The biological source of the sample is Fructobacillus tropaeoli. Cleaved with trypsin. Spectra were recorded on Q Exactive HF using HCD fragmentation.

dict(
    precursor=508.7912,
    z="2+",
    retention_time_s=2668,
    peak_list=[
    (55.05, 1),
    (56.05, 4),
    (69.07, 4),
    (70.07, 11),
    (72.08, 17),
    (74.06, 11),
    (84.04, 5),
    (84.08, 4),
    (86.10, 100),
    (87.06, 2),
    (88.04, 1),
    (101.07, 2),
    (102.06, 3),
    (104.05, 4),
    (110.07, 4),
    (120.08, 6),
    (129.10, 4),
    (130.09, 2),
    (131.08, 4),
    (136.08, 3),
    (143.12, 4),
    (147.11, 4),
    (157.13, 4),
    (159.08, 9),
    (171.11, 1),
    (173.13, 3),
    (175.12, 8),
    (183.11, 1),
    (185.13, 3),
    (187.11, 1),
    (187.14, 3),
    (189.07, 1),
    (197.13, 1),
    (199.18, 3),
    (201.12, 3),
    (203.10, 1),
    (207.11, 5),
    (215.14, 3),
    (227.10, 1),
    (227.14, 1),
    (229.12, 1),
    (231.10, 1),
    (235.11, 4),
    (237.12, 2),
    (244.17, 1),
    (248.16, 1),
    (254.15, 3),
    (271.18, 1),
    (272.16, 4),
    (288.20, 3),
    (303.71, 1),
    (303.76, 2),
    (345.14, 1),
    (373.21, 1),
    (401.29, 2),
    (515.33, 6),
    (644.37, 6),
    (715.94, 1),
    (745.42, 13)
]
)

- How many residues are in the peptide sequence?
  9 residues.

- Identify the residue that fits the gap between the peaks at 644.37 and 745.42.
  Here the gap is 101.05, a match for threonine (T) with its residue mass of 101.05.

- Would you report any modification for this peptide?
  Negative.

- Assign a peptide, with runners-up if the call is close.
  1. TGITENLLR (prob. 99%)

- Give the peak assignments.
  175.12  y1
288.20  y2
401.29  y3
515.33  y4
644.37  y5
745.42  y6
159.08  b2
272.16  b3
271.18  y2-NH3
254.15  b3-H2O
74.06  a1
131.08  a2
244.17  a3
143.12  int GI-CO
171.11  int GI
187.14  int IT-CO
197.13  int IT-H2O
203.10  int TE-CO
215.14  int IT
231.10  int TE
345.14  int TEN
84.04  imm E-H2O
86.10  imm L/I
87.06  imm N
102.06  imm E

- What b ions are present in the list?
  b2 and b3.

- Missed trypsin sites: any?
  It has none.

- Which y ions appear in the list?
  y1, y2, y3, y4, y5 and y6.